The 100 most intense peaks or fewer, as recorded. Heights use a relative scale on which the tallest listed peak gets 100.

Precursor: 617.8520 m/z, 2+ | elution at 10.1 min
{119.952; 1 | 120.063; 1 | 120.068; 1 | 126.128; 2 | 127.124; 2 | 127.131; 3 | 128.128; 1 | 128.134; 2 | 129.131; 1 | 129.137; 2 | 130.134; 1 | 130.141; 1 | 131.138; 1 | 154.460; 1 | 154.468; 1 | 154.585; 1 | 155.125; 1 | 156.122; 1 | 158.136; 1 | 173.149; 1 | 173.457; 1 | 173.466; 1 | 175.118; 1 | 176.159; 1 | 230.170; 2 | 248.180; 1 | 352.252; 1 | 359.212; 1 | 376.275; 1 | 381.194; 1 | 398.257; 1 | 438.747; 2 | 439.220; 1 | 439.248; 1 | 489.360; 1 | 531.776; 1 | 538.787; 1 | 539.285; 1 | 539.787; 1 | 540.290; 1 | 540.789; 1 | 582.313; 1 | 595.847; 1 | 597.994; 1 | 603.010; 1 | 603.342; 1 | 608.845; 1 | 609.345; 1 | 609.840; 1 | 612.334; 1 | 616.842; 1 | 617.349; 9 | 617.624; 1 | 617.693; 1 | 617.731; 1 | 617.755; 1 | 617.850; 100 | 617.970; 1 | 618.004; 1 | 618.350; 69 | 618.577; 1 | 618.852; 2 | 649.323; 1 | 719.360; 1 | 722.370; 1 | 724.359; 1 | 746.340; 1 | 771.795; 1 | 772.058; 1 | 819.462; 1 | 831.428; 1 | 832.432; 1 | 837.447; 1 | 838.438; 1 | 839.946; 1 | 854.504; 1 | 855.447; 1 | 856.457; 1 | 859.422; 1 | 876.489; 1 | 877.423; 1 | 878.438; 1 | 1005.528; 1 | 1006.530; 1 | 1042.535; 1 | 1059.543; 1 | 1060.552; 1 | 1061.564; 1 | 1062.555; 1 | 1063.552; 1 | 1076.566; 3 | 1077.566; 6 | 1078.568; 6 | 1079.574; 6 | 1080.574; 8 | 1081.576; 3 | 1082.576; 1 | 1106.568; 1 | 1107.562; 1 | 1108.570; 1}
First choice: unidentified
Neutral mass: 1233.689 Da

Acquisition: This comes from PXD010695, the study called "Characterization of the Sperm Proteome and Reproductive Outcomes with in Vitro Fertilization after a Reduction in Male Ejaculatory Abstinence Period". Sample source (organism): Homo sapiens. Experimental condition: material: sperm from semen; clinical group: normal. Digested with trypsin. MS2 spectra: HCD, acquired on Orbitrap Fusion.